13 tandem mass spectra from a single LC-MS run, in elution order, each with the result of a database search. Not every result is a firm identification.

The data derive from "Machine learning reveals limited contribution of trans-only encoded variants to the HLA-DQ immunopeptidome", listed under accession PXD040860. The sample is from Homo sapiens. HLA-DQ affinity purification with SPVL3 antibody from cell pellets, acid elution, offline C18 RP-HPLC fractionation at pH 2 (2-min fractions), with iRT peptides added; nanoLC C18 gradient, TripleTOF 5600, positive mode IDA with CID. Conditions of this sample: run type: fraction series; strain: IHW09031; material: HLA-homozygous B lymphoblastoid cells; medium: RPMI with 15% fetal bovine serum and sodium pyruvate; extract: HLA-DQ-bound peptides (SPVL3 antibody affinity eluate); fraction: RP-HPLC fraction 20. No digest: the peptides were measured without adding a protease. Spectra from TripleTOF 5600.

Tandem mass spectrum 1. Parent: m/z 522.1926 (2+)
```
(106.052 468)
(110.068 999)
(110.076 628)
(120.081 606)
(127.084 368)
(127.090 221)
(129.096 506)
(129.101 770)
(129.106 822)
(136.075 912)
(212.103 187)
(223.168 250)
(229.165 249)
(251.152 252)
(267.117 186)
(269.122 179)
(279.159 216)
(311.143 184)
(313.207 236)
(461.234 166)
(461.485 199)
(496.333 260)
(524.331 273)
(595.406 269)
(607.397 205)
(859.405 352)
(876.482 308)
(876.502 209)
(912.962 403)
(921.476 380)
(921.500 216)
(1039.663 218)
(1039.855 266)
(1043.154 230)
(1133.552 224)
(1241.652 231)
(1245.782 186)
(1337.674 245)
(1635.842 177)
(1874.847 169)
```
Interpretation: unknown

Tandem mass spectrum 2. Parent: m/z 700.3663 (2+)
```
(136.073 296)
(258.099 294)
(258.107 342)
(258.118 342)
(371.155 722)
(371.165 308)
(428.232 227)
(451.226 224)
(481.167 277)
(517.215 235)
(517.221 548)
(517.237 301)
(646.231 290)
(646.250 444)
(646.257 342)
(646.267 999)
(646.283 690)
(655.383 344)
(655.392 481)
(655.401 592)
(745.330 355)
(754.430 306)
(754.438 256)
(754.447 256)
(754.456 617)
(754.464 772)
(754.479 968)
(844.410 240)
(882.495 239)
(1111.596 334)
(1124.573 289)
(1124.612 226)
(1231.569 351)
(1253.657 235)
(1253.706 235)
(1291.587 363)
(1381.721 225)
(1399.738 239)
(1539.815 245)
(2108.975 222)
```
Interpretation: no reliable match

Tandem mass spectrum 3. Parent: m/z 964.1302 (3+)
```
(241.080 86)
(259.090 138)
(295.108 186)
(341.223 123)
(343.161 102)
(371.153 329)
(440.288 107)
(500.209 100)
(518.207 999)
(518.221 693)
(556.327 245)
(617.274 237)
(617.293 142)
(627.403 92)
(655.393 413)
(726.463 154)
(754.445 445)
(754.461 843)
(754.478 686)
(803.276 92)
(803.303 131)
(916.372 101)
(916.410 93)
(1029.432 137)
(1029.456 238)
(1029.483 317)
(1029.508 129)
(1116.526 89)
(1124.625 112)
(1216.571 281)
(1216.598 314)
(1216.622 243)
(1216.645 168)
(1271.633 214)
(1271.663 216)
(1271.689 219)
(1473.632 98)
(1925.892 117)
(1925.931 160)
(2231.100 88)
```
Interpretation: DSNQENDLLWEEKFPERTTVTELP
Certainty: good
Could also be: n/a
Formula: C126H192N32O46; Theoretical neutral mass: 2889.3668 Da; Intensity explained: 13%; Bonds covered: 6 of 23; Protein: Protein downstream neighbor of Son (DONSON, Q9NYP3)
Ions assigned:
803.276,b7
916.372,b8
1029.456,b9
1473.632,b12
1116.526,b18^2
1216.571,b20^2
1124.625,y10-H2O
1271.663,y11-H2O

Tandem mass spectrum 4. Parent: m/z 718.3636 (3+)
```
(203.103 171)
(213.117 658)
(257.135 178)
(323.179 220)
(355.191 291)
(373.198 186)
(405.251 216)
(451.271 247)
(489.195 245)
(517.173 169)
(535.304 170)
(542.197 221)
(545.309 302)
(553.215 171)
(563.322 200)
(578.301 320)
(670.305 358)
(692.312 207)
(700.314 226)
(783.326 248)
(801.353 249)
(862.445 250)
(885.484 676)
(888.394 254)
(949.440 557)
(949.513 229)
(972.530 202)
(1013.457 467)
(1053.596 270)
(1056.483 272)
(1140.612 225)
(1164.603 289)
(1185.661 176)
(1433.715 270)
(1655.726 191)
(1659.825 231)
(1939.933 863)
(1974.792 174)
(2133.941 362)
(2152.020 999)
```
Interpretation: APPPLSPPQPASPAEEDKMPP
Certainty: good
Could also be: n/a
Formula: C96H149N23O31S; Theoretical neutral mass: 2152.0511 Da; Intensity explained: 32%; Bonds covered: 5 of 20; Protein: Glucosidase 2 subunit beta (PRKCSH, P14314)
Ions assigned:
213.117,y2
1013.457,y9
563.322,b6
885.484,b9
1053.596,b11
1140.612,b12
1659.825,y16-H2O
545.309,b6-H2O
405.251,int. PPPL
578.301,int. PPQPAS
670.305,int. PAEEDK

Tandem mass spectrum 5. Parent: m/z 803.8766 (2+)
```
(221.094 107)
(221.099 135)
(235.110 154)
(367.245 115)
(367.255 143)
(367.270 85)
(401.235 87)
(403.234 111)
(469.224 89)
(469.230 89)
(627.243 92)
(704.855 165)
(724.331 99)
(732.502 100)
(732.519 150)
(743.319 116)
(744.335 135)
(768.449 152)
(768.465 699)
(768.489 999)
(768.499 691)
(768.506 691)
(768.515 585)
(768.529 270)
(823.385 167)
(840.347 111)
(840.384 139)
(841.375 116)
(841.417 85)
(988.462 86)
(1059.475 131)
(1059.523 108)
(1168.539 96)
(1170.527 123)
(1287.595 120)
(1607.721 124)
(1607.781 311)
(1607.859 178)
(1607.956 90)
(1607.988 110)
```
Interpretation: YGVTQAFPHTEEEV
Certainty: good
Could also be: n/a
Formula: C72H103N17O25; Theoretical neutral mass: 1605.7311 Da; Intensity explained: 9%; Bonds covered: 4 of 13; Protein: Plexin domain-containing protein 2 (PLXDC2, Q6UX71)
Ions assigned:
743.319,y6
840.384,y7
1287.595,y11
221.094,b2
1168.539,y10-H2O
841.375,y7 iso1

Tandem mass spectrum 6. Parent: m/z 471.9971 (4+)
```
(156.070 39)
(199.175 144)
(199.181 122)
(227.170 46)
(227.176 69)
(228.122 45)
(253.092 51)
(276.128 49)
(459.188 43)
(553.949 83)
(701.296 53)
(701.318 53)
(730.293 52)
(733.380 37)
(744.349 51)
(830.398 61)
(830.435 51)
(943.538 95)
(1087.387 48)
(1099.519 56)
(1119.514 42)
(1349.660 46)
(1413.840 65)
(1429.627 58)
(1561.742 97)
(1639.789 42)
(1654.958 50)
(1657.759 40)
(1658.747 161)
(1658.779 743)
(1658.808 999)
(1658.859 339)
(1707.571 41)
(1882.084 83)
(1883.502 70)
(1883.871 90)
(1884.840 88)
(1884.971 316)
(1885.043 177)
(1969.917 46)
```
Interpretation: ILPPDHLNGVKLEMDGH
Certainty: good
Could also be: n/a
Formula: C83H133N23O25S; Theoretical neutral mass: 1883.9564 Da; Intensity explained: 36%; Bonds covered: 5 of 16; Protein: 45 kDa calcium-binding protein (SDF4, Q9BRK5)
Ions assigned:
701.296,y6
1099.519,y10
1349.660,y12
1561.742,y14
1658.808,y15
227.176,b2
199.181,a2
1884.971,p

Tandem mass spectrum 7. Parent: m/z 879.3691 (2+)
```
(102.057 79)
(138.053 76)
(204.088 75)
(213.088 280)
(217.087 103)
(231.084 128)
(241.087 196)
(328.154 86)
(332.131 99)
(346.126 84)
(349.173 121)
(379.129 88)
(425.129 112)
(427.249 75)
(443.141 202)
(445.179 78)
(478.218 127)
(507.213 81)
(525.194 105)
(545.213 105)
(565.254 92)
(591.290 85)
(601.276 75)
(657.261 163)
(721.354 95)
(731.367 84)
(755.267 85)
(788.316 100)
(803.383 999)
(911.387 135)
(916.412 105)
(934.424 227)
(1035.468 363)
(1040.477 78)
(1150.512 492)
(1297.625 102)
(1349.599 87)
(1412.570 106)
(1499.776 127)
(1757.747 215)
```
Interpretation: EESDFDTMPDIESDK
Certainty: good
Could also be: n/a
Formula: C72H108N16O33S; Theoretical neutral mass: 1756.6985 Da; Intensity explained: 58%; Bonds covered: 8 of 14; Protein: SID1 transmembrane family member 1 (SIDT1, Q9NXL6)
Ions assigned:
349.173,y3
478.218,y4
591.290,y5
803.383,y7
934.424,y8
1035.468,y9
1150.512,y10
346.126,b3
916.412,y8-H2O
241.087,b2-H2O
443.141,b4-H2O
102.057,a1
213.088,int. PD
217.087,int. ES
445.179,int. DTMP

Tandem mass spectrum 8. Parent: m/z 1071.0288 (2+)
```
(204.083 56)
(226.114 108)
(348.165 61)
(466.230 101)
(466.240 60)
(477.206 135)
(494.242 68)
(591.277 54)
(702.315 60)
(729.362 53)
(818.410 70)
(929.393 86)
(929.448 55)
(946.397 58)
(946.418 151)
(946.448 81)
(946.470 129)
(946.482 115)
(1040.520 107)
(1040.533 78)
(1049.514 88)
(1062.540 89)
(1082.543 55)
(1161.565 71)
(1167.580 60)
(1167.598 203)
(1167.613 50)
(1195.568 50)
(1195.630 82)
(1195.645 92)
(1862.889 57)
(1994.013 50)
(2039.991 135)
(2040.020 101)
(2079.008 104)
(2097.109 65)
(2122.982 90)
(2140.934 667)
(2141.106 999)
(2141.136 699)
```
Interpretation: [Gln->pyro-Glu]-QPREPQVYTLPPSREEMT
Certainty: good
Could also be: n/a
Formula: C93H145N25O31S; Theoretical neutral mass: 2140.0259 Da; Intensity explained: 19%; Bonds covered: 5 of 17
Ions assigned:
946.418,y8
494.242,b4
591.277,b5
818.410,b7
1082.543,b9
1195.630,b10
929.393,y8-NH3
348.165,b3-NH3
477.206,b4-NH3
702.315,b6-NH3
466.240,a4
1167.613,a10
1062.540,p-NH3^2

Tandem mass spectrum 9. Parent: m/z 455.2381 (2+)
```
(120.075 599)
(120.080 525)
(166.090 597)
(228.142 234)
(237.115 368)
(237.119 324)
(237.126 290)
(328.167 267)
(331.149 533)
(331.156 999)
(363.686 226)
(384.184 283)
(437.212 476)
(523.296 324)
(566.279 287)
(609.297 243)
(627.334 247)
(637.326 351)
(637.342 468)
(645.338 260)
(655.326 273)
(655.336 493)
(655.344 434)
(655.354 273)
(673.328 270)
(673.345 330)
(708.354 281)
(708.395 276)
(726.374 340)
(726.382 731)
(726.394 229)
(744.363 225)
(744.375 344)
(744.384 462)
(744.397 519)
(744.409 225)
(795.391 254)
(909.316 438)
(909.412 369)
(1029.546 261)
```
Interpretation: VQSSIASAF
Certainty: good
Could also be: n/a
Formula: C40H64N10O14; Theoretical neutral mass: 908.4603 Da; Intensity explained: 26%; Bonds covered: 3 of 8; Protein: Arf-GAP with coiled-coil, ANK repeat and PH domain-containing protein 1 (ACAP1, Q15027)
Ions assigned:
166.090,y1
237.126,y2
228.142,b2
673.345,b7
744.384,b8
384.184,b4-H2O
655.344,b7-H2O
726.382,b8-H2O
120.080,F immonium

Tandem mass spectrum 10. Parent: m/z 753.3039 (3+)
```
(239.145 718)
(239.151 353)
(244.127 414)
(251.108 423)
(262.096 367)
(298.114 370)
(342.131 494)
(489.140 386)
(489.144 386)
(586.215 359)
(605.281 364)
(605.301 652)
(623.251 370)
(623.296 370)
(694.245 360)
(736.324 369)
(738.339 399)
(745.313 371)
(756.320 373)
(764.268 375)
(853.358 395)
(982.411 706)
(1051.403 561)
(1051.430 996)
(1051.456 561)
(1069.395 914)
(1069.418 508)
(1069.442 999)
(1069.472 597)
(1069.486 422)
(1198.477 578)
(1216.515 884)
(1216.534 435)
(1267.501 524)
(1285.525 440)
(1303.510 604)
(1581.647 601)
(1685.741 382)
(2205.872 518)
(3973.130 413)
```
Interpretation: EPLGPEDEDSFSNAESYENE
Certainty: good
Could also be: n/a
Formula: C94H132N22O43; Theoretical neutral mass: 2256.8819 Da; Intensity explained: 29%; Bonds covered: 4 of 19; Protein: B-lymphocyte antigen CD19 (CD19, P15391)
Ions assigned:
738.339,b7
982.411,b9
1069.442,b10
1216.515,b11
605.301,b6-H2O
1051.430,b10-H2O
1285.525,b12-H2O
342.131,int. PED
489.144,int. EDED

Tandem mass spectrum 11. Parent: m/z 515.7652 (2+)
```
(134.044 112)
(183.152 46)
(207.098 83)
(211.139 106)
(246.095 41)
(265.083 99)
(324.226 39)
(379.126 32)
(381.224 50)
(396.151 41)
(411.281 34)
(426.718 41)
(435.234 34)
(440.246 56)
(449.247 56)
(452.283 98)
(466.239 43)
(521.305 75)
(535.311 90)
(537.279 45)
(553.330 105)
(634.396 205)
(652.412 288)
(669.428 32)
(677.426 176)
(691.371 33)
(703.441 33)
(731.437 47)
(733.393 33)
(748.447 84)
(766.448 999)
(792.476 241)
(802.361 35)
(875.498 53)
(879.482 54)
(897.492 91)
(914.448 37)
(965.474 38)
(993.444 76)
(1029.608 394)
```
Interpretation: LPIGATVNMD
Certainty: firm
Could also be: n/a
Formula: C44H75N11O15S; Theoretical neutral mass: 1029.5165 Da; Intensity explained: 48%; Bonds covered: 7 of 9
Ions assigned:
134.044,y1
265.083,y2
379.126,y3
211.139,b2
324.226,b3
452.283,b5
553.330,b6
766.448,b8
897.492,b9
802.361,y8-H2O
634.396,b7-H2O
879.482,b9-H2O
440.246,int. PIGAT

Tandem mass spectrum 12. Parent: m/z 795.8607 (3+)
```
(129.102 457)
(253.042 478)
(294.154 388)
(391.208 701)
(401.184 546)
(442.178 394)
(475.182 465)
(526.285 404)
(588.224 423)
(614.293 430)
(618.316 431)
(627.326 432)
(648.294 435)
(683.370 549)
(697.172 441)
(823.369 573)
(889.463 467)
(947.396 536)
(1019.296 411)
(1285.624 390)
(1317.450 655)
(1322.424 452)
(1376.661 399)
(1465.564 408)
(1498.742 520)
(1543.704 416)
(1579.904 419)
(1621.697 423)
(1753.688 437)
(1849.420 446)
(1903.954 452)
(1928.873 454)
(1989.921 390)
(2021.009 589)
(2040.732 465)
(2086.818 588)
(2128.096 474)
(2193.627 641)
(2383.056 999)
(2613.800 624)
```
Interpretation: unassigned

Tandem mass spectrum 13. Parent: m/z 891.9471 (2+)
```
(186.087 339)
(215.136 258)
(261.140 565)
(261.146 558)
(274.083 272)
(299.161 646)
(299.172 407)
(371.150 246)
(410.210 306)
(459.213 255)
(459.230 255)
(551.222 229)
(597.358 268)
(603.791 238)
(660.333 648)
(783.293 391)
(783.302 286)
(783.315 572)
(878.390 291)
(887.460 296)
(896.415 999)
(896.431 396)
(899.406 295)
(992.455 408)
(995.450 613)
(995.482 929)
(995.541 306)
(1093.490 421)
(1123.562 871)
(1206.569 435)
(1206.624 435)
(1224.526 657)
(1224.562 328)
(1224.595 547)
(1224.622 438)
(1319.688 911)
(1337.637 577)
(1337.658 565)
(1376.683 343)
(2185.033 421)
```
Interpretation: LPPSQDEEVQTIGQIE
Certainty: good
Could also be: n/a
Formula: C76H123N19O30; Theoretical neutral mass: 1781.8683 Da; Intensity explained: 43%; Bonds covered: 6 of 15; Protein: Ribonuclease T2 (RNASET2, O00584)
Ions assigned:
261.146,y2
660.333,y6
887.460,y8
896.415,b8
995.482,b9
1123.562,b10
1224.562,b11
1337.658,b12
878.390,b8-H2O
1206.569,b11-H2O
1319.688,b12-H2O
1376.683,b13-H2O
299.172,int. IGQ
410.210,int. PPSQ